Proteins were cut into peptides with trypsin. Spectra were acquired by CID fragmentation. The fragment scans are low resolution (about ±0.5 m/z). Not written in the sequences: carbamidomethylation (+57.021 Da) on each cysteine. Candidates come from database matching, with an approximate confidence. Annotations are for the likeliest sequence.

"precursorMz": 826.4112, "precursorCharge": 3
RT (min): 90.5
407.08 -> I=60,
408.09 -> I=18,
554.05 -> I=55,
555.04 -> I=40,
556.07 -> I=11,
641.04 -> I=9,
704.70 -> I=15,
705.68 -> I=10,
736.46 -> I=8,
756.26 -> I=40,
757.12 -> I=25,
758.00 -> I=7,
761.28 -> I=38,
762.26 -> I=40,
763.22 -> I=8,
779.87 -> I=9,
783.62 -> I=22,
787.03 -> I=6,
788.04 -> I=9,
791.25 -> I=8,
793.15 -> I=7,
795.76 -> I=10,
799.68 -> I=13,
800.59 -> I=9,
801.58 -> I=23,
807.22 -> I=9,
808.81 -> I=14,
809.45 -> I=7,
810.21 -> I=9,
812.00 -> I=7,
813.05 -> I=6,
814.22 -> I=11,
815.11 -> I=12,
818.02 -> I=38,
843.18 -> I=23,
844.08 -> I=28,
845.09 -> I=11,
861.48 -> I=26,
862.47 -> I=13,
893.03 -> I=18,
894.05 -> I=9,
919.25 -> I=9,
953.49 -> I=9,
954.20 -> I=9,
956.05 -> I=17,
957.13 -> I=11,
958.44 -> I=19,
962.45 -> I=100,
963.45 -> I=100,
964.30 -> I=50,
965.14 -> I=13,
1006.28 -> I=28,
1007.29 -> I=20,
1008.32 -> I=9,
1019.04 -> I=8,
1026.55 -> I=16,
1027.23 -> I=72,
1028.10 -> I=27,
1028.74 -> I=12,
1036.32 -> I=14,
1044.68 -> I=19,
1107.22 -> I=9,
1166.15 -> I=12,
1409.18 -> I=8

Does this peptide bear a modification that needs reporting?
Yes - oxidation on M1.

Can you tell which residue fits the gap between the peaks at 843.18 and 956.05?
The gap amounts to 112.87; the matching residue is leucine or isoleucine (L/I) at residue mass 113.08.

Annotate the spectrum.
407.08 y3, 554.05 y4, 641.04 y5, 756.26 y6, 843.18 y7, 956.05 y8, 736.46 y13²⁺, 793.15 y14²⁺, 1006.28 b8, 1107.22 b9, 704.70 b12²⁺, 761.28 b13²⁺, 818.02 b14²⁺, 861.48 b15²⁺, 919.25 b16²⁺, 962.45 b17²⁺, 1036.32 b18²⁺, 762.26 b6-H2O, 808.81 b14-H2O²⁺, 953.49 b17-H2O²⁺, 408.09 y3 isotope, 757.12 y6 isotope, 763.22 b6-H2O isotope, 957.13 y8 isotope, 1007.29 b8 isotope

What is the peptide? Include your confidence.
- M[+15.9949]LLYQDIITGDELLSDSFPYK [firm]

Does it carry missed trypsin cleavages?
No.

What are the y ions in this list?
y3, y4, y5, y6, y7, y8, y13 and y14.

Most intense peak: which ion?
That's b17²⁺ at m/z 962.45, in other words the first 17 residues (MLLYQDIITGDELLSDS), charge 2+.

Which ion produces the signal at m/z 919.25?
mz=919.25; ion=b16²⁺; description=the first 16 residues (MLLYQDIITGDELLSD), charge 2+